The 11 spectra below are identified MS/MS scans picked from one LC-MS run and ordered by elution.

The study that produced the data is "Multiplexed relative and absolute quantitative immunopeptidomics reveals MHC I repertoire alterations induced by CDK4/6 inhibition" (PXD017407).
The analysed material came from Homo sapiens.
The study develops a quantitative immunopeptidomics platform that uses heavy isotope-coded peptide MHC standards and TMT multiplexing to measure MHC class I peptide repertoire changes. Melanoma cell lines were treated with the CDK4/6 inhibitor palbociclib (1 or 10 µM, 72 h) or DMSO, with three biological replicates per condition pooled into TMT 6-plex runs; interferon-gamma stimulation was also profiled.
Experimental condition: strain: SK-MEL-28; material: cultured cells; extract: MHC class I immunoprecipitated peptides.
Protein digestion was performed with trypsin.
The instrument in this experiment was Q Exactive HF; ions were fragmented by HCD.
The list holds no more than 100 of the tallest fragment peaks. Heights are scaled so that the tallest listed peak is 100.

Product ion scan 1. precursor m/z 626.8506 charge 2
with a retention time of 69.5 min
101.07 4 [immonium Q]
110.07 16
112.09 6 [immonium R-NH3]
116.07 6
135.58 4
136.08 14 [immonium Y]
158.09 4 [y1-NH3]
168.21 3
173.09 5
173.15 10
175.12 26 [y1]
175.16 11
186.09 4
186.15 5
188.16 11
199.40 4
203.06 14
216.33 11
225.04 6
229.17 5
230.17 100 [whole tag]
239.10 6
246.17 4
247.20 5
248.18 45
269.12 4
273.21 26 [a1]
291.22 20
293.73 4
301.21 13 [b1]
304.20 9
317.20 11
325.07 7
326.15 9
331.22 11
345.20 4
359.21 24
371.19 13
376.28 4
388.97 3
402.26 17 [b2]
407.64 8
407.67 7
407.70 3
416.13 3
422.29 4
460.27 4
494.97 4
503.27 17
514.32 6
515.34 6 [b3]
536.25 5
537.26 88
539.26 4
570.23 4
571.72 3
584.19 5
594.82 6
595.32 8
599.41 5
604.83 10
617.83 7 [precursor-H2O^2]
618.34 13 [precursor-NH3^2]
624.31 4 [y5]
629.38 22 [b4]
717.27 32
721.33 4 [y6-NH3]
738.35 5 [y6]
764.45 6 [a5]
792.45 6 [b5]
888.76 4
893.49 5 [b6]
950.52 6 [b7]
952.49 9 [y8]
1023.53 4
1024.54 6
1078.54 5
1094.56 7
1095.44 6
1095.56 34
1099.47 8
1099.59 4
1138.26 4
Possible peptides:
1. [TMT6plex]-ATINYTGQR	99%
Mods: a TMT 6/10/11-plex tag on the N-terminus
From protein: Long-chain fatty acid transport protein 3 (SLC27A3, Q5K4L6)
Location: 433-441
Specificity: one end was not made by the enzyme

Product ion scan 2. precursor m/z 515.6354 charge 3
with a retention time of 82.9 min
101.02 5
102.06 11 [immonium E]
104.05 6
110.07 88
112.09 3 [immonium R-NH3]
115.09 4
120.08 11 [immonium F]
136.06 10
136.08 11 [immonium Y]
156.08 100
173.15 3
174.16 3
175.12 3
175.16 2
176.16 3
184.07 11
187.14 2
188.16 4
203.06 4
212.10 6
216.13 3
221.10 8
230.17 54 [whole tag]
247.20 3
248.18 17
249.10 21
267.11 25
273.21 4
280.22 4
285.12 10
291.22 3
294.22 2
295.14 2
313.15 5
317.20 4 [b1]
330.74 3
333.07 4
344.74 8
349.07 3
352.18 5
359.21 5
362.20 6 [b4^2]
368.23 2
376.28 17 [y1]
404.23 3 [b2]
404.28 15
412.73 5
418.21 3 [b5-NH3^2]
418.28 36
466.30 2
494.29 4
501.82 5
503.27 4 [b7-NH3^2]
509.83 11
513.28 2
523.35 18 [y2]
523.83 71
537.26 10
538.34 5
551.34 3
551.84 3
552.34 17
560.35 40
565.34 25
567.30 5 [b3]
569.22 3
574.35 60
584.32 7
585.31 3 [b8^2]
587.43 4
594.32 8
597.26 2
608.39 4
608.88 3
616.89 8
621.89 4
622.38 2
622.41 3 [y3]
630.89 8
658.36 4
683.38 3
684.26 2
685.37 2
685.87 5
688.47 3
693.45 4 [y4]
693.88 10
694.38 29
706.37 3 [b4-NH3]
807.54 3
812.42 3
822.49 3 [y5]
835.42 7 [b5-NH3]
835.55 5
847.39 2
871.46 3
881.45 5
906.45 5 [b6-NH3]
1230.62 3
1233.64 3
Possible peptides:
1. [TMT6plex]-SSYREAVFK[TMT6plex]	90%
Mods: a TMT 6/10/11-plex tag on the N-terminus and a TMT 6/10/11-plex tag on K9
From protein: Ubiquitin-like protein 7 (UBL7, Q96S82)
Location: 124-132
Specificity: one end was not made by the enzyme

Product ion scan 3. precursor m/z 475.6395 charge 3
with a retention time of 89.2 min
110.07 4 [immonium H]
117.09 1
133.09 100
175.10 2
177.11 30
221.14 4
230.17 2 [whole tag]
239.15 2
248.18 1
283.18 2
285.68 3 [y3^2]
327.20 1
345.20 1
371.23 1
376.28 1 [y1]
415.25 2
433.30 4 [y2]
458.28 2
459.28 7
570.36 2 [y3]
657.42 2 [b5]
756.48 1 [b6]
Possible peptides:
1. [TMT6plex]-GVLGTVVHGK[TMT6plex]	90%
Mods: a TMT 6/10/11-plex tag on the N-terminus and a TMT 6/10/11-plex tag on K10
From protein: Mitochondrial carrier homolog 2 (MTCH2, Q9Y6C9)
Location: 81-90
Specificity: one end was not made by the enzyme

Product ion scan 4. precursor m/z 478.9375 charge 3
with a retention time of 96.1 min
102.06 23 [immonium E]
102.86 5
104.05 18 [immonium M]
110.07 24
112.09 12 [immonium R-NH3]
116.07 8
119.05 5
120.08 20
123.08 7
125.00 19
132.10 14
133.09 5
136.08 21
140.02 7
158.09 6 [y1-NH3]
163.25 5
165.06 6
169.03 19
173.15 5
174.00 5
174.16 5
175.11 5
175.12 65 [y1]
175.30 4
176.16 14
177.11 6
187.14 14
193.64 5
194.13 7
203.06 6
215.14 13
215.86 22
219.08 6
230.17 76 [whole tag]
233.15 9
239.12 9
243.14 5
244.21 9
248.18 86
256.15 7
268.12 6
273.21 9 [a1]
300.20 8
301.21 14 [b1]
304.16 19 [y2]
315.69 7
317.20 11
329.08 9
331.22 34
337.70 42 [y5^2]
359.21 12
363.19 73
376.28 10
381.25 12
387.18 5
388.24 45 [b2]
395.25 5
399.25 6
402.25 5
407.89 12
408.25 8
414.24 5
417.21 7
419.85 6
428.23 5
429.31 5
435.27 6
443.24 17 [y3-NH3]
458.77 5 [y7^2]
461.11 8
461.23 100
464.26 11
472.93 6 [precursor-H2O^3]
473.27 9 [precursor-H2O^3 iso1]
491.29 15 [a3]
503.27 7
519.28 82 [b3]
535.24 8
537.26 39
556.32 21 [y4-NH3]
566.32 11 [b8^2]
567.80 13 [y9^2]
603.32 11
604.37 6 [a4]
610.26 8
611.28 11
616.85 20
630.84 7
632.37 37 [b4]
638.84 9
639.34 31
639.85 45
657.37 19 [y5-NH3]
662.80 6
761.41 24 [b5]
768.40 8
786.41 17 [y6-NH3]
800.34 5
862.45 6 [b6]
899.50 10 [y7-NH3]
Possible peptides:
1. [TMT6plex]-ASMLETLRER	99%
Mods: a TMT 6/10/11-plex tag on the N-terminus
From protein: Caveolae-associated protein 3 (CAVIN3, Q969G5)
Location: 33-42
Specificity: one end was not made by the enzyme

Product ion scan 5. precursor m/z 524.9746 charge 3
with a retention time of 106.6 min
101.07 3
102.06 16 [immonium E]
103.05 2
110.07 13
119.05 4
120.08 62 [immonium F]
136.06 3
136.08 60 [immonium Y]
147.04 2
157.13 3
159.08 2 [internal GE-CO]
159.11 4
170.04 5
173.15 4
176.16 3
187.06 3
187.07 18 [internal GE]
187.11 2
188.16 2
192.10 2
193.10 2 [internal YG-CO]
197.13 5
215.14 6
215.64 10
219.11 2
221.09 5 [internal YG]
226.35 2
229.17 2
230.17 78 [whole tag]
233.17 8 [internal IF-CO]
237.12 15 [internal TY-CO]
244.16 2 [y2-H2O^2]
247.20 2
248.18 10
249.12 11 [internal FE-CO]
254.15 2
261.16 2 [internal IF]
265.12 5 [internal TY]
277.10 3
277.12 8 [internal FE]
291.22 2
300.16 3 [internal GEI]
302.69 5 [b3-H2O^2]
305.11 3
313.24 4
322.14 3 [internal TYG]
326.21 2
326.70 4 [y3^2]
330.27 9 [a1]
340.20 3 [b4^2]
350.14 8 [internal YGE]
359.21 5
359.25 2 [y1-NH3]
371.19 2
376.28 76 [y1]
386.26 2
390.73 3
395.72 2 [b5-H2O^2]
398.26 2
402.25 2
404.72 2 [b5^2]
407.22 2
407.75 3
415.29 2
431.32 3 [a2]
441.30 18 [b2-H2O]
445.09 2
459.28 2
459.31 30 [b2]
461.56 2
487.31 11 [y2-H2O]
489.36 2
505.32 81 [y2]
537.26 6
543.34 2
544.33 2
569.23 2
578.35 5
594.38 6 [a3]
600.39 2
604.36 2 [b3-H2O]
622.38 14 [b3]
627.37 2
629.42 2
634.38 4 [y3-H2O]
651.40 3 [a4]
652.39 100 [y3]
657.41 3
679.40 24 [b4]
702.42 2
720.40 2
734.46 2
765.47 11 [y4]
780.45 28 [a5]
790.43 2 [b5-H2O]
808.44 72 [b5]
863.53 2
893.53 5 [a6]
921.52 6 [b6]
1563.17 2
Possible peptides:
1. K[TMT6plex]TYGEIFEK[TMT6plex]	95%
Mods: a TMT 6/10/11-plex tag on K1 and a TMT 6/10/11-plex tag on K9
From protein: NADH dehydrogenase [ubiquinone] 1 subunit C2 (NDUFC2, O95298)
Location: 106-114

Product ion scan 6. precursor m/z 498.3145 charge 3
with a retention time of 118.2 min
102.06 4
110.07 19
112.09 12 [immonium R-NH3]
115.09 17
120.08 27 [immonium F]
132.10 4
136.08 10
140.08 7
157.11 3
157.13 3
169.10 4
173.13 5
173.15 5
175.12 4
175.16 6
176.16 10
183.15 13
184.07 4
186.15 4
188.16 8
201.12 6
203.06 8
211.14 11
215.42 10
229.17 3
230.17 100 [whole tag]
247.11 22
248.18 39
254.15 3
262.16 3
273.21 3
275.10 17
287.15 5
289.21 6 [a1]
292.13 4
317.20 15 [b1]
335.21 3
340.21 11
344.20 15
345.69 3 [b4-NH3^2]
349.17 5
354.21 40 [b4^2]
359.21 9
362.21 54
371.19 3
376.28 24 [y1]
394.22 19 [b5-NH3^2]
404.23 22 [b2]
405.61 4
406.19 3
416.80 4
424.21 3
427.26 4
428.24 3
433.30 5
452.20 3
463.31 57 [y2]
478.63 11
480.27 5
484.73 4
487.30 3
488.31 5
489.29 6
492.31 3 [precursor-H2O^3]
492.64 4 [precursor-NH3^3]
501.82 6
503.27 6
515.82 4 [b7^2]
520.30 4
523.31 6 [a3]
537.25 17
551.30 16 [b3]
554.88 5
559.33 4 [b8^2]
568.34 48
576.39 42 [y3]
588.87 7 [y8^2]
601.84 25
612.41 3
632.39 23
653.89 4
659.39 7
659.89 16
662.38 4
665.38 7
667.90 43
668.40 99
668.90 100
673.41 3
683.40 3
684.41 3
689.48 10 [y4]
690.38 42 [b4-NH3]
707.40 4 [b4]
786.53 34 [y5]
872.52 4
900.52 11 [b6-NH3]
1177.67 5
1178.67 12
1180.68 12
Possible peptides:
1. [TMT6plex]-SSFRPLLSK[TMT6plex]	99%
Mods: a TMT 6/10/11-plex tag on the N-terminus and a TMT 6/10/11-plex tag on K9
From protein: Protein GREB1 (GREB1, Q4ZG55)
Location: 1293-1301
Specificity: one end was not made by the enzyme

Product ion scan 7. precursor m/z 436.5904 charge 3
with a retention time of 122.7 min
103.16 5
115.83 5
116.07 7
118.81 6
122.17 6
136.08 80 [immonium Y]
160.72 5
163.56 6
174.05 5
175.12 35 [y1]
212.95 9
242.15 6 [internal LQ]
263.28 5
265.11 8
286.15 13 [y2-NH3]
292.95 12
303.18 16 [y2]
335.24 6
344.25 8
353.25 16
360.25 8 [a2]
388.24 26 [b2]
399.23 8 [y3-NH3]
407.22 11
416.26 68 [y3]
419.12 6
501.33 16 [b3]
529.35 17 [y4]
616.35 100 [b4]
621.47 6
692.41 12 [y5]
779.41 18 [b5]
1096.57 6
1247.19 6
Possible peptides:
1. [TMT6plex]-GTLDYILQR	99%
Mods: a TMT 6/10/11-plex tag on the N-terminus
From protein: Alpha-ketoglutarate-dependent dioxygenase FTO (FTO, Q9C0B1)
Location: 329-337
Specificity: one end was not made by the enzyme

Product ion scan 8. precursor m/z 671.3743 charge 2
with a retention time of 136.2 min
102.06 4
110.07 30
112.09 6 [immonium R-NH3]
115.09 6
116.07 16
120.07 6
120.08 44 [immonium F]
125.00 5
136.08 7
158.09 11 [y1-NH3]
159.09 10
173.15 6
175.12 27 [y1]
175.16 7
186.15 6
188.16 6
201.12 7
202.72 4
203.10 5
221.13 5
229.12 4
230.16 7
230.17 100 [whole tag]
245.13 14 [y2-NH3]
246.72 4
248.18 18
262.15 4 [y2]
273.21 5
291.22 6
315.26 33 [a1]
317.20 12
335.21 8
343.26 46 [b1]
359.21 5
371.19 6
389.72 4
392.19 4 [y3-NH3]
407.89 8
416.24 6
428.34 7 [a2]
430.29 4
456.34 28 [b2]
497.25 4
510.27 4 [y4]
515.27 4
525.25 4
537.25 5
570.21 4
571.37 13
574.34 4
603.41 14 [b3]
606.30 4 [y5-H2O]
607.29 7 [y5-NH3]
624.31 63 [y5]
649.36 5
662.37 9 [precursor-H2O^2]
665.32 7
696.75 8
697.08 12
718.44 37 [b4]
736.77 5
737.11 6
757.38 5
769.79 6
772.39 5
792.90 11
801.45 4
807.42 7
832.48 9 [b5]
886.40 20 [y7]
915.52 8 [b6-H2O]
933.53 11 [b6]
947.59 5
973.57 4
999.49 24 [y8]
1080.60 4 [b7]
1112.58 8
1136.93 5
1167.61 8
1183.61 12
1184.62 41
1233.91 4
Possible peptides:
1. [TMT6plex]-LIFDNTFSR	99%
Mods: a TMT 6/10/11-plex tag on the N-terminus
From protein: FYVE and coiled-coil domain-containing protein 1 (FYCO1, Q9BQS8)
Location: 1446-1454
Specificity: one end was not made by the enzyme

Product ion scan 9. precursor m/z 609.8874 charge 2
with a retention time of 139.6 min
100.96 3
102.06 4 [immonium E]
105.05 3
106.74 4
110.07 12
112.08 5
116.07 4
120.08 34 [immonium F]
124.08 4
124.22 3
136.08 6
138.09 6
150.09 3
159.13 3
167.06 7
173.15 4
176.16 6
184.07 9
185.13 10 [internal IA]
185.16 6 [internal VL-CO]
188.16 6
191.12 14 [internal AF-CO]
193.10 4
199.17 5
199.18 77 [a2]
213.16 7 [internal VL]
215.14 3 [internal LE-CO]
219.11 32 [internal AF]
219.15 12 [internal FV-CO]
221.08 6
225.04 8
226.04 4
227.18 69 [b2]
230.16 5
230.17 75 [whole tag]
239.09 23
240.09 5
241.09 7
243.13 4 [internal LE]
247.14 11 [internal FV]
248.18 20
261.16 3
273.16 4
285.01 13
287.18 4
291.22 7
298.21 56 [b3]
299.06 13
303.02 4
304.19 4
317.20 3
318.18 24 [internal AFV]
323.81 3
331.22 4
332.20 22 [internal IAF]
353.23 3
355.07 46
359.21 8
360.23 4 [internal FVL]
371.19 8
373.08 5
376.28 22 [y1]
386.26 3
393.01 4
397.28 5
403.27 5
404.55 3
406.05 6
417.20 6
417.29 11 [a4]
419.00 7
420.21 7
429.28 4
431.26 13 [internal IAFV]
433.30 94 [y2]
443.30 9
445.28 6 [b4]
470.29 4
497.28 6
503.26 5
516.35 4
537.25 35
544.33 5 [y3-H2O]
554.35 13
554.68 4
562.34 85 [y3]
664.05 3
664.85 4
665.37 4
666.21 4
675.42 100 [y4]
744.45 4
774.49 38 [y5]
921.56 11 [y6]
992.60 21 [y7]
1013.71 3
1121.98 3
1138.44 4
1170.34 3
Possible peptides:
1. IIAFVLEGK[TMT6plex]	99%
Mods: a TMT 6/10/11-plex tag on K9
From protein: Trans-Golgi network integral membrane protein 2 (TGOLN2, O43493)
Location: 409-417

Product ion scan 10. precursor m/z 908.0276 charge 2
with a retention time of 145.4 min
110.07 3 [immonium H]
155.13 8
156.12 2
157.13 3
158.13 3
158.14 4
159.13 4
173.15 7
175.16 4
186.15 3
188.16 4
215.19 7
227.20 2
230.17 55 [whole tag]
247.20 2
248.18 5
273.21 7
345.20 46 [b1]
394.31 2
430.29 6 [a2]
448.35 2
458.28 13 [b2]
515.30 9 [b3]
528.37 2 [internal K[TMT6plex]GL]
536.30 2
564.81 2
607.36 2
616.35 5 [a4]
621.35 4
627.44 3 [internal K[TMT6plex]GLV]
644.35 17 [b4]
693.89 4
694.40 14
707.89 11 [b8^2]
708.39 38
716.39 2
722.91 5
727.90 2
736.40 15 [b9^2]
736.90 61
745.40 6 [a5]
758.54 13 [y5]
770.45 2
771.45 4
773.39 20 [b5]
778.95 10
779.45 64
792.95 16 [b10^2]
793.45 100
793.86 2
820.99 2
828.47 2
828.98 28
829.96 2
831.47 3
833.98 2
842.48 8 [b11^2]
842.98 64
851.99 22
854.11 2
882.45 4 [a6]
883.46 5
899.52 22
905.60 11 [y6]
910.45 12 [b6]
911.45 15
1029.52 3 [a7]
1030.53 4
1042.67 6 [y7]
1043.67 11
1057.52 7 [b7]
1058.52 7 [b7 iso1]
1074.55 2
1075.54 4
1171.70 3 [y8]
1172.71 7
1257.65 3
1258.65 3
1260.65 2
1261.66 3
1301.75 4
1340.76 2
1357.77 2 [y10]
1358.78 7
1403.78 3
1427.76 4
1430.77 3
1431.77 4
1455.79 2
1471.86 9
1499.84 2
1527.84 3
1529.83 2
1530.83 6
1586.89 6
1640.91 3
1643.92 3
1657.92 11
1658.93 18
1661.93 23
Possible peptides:
1. [TMT6plex]-DLGEEHFK[TMT6plex]GLVL	99%
Mods: a TMT 6/10/11-plex tag on the N-terminus and a TMT 6/10/11-plex tag on K8
From protein: Albumin (ALB, P02769)
Location: 37-48
Specificity: one end was not made by the enzyme

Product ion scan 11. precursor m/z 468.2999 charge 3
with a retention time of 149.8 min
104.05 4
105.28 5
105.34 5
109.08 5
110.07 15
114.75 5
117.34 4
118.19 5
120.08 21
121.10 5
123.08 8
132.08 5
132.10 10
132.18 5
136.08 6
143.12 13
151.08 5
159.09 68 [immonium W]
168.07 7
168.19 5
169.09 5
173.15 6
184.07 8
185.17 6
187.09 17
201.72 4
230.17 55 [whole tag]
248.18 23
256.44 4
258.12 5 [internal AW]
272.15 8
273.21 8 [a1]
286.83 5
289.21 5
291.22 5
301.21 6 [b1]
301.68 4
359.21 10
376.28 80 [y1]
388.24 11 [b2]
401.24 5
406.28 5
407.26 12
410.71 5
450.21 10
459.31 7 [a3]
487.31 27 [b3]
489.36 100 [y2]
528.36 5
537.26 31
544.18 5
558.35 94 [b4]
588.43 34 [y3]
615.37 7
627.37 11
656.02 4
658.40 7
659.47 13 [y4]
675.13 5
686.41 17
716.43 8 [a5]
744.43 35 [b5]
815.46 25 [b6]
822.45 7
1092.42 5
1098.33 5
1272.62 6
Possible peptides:
1. [TMT6plex]-ASVAWAVLK[TMT6plex]	99%
Mods: a TMT 6/10/11-plex tag on the N-terminus and a TMT 6/10/11-plex tag on K9